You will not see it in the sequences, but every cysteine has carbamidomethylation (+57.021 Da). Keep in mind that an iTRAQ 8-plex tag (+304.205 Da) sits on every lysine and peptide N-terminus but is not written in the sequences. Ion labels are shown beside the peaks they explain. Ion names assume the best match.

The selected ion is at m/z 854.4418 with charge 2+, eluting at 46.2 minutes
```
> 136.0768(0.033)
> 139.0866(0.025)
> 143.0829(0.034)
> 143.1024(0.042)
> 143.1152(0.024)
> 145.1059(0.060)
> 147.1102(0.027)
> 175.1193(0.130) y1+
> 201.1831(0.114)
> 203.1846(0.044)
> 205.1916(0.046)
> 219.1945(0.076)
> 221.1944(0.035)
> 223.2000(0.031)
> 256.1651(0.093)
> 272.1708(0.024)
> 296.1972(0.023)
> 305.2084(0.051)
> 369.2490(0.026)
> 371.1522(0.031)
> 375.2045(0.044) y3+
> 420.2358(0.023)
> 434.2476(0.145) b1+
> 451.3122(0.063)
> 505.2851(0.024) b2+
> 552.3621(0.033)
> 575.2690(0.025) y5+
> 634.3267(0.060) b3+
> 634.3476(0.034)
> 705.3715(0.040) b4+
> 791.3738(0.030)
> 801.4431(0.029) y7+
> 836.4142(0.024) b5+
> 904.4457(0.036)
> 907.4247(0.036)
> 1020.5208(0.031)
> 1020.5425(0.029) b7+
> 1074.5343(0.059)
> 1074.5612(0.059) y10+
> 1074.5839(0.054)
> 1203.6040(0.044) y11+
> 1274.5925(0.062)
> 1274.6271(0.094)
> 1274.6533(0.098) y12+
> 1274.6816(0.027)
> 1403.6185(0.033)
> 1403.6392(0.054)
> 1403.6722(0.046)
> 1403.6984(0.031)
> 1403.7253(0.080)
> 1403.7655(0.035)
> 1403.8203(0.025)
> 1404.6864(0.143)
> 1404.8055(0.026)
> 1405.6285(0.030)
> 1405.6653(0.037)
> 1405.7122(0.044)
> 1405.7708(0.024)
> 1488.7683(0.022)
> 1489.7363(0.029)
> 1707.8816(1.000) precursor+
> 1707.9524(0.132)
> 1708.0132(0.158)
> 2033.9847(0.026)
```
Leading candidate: EAEAMALLAEAER
Probability correct: 99%
Other possibilities: -
Modifications: only the fixed ones | Formula: C65[13C]7H122N19[15N]O25S | Mass error: -7.3 ppm | Share of listed intensity explained: 42% | Cleavages seen: 10 of 12 | Precursor neutral mass: 1706.869 Da | Residues whose order the peaks leave open: A9-E10, A11-E12

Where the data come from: Taxon: Felis catus. Recorded for this sample: time: 7 days post-infection. The protease here was trypsin. The instrument used was TripleTOF 5600.